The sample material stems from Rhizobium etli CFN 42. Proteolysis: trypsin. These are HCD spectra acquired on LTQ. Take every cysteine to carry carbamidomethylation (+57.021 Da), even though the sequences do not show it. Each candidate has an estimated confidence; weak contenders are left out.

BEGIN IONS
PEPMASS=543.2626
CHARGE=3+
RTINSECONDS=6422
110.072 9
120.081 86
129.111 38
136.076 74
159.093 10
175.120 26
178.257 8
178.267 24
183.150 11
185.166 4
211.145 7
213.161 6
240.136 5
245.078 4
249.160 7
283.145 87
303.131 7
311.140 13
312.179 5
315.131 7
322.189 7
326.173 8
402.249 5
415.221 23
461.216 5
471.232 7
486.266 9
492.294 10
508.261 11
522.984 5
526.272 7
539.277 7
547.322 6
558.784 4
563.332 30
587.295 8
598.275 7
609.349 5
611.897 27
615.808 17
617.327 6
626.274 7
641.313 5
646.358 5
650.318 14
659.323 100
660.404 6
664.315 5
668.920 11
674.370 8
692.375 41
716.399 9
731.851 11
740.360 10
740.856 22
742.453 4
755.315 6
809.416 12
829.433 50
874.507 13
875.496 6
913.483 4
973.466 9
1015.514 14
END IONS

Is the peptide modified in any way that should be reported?
No, none.

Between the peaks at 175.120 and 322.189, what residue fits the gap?
With a residue mass of 147.068, phenylalanine (F) matches the gap of 147.069.

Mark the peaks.
175.120 -> y1 +R; 322.189 -> y2 +F; 492.294 -> y4 +GI; 563.332 -> y5 +A; 692.375 -> y6 +E; 829.433 -> y7 +H; 415.221 -> y7^2+; 1015.514 -> y8 +W; 508.261 -> y8^2+; 558.784 -> y9^2+ +T; 587.295 -> y10^2+ +G; 615.808 -> y11^2+ +G; 659.323 -> y12^2+ +S; 740.856 -> y13^2+ +Y; 311.140 -> b2 +FY; 674.370 -> y6-H2O; 650.318 -> y12-H2O^2+; 731.851 -> y13-H2O^2+; 283.145 -> a2; 303.131 -> int. SGGT; 110.072 -> immonium H; 120.081 -> immonium F; 136.076 -> immonium Y; 159.093 -> immonium W

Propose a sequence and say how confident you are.
1. FYSGGTWHEAGIFR: 0.99